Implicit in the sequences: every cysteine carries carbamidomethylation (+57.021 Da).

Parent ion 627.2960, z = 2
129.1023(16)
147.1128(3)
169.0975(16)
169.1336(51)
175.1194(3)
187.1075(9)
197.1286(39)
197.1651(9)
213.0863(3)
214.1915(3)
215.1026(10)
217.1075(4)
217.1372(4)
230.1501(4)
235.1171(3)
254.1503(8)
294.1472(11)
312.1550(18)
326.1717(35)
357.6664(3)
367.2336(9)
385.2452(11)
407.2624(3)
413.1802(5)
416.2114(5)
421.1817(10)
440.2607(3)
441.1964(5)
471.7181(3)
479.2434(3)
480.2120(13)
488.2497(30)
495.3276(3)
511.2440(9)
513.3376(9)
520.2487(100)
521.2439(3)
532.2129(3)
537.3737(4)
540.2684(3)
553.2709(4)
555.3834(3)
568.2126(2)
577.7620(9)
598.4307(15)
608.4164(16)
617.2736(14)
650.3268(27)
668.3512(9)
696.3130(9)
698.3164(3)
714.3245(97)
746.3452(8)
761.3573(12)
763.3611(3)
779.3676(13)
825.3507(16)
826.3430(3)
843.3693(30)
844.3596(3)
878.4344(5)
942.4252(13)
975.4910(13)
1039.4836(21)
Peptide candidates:
1) VDPVEPHGEM[+15.9949]K (confidence 99%)
Mods: oxidation on M10; Chemical formula: C53H84N14O19S; Calculated mass: 1252.5758 Da; Intensity explained: 80%; Backbone bonds with an ion: 9 of 10; Source protein: Transcription intermediary factor 1-beta (TRIM28, Q13263); Location: 380-390; Organism: Homo sapiens; Measured neutral mass: 1252.577 Da; Residues whose order the peaks leave open: G8-E9
Fragment ions: 129.1023 (y1-H2O), 147.1128 (y1), 169.1336 (internal-PV-CO), 187.1075 (a2), 197.1286 (internal-PV), 213.0863 (internal-DP), 215.1026 (b2), 230.1501 (y2-CH4SO), 235.1171 (internal-PH), 294.1472 (y2), 312.1550 (b3), 326.1717 (internal-PVE), 357.6664 (y6++), 413.1802 (y7-H2O++), 416.2114 (y4-CH4SO), 421.1817 (internal-EPHG), 441.1964 (internal-DPVE), 471.7181 (y8++), 480.2120 (y4), 488.2497 (y9-CH4SO++), 511.2440 (y9-H2O++), 520.2487 (y9++), 540.2684 (b5), 553.2709 (y5-CH4SO), 577.7620 (y10++), 617.2736 (y5), 650.3268 (y6-CH4SO), 696.3130 (y6-H2O), 714.3245 (y6), 779.3676 (y7-CH4SO), 825.3507 (y7-H2O), 826.3430 (y7-NH3), 843.3693 (y7), 878.4344 (y8-CH4SO), 942.4252 (y8), 975.4910 (y9-CH4SO), 1039.4836 (y9)

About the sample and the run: Sample origin: Homo sapiens. Fragment ions were generated by HCD.